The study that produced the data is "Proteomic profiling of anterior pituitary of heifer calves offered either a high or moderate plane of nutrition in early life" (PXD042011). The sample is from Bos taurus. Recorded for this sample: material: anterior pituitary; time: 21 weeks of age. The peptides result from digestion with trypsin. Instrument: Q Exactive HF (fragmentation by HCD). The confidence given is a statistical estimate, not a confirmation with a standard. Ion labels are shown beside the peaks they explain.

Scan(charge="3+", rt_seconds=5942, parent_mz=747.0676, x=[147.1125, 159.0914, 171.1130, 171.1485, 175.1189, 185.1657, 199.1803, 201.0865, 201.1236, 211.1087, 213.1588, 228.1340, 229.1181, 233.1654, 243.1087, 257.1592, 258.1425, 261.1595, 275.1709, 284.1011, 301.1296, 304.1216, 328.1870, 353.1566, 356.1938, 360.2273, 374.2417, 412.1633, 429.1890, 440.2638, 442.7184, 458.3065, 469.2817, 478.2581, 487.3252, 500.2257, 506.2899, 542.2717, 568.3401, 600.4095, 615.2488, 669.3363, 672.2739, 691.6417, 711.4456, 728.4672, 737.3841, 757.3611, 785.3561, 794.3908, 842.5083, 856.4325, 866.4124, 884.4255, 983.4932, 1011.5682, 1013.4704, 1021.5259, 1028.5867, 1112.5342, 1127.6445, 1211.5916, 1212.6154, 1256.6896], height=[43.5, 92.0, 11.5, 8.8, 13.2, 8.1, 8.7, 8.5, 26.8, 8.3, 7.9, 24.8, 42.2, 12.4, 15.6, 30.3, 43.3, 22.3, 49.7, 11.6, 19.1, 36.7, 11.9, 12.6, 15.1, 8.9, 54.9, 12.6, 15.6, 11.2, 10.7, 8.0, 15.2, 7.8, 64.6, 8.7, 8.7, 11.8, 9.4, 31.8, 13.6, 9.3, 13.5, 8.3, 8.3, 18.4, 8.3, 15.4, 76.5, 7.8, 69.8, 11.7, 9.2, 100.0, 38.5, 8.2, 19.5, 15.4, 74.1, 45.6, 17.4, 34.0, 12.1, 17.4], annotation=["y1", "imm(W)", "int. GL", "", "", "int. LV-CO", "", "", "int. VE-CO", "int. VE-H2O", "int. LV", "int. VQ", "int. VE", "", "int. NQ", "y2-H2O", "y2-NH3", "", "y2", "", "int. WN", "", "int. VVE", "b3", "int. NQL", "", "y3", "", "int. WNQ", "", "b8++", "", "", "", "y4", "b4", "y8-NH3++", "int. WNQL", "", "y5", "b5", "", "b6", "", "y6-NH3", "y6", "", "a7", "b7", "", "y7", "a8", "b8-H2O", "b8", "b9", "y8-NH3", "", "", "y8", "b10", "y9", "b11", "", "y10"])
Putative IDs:
- SQHFDGLVVEVWNQLLVQK - confident, 99%
PTMs: none
Chemical formula: C103H159N27O29
Theoretical neutral mass: 2238.1797 Da
Share of listed intensity explained: 82%
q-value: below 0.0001
Source protein: Chitinase domain-containing protein 1 (CHID1, Q5EAB4)
Neutral mass: 2238.181 Da